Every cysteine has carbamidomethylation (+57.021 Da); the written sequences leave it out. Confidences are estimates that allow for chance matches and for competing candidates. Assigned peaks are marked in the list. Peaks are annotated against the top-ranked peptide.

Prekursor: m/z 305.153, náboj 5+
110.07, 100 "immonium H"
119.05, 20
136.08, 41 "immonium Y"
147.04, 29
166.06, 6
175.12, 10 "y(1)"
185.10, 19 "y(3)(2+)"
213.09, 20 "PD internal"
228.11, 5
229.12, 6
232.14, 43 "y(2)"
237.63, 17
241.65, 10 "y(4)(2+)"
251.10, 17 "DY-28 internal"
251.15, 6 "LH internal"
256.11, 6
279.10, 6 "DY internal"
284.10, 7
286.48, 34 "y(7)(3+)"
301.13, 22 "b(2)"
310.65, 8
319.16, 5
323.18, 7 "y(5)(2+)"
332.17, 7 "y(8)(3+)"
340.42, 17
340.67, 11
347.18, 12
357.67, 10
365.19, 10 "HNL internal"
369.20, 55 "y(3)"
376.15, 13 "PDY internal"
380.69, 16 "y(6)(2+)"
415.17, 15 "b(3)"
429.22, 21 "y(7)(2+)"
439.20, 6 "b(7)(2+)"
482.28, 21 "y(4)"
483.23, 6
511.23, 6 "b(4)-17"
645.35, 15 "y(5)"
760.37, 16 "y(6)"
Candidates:
#1 YHNLHPDYIHGR, near certain, 99%
Mods: none; Explained intensity: 76%; Bond coverage: 10 of 11; Precursor neutral mass: 1520.729 Da

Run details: Source organism: Homo sapiens. Digestion protease: trypsin. Tandem mass spectra were obtained by HCD.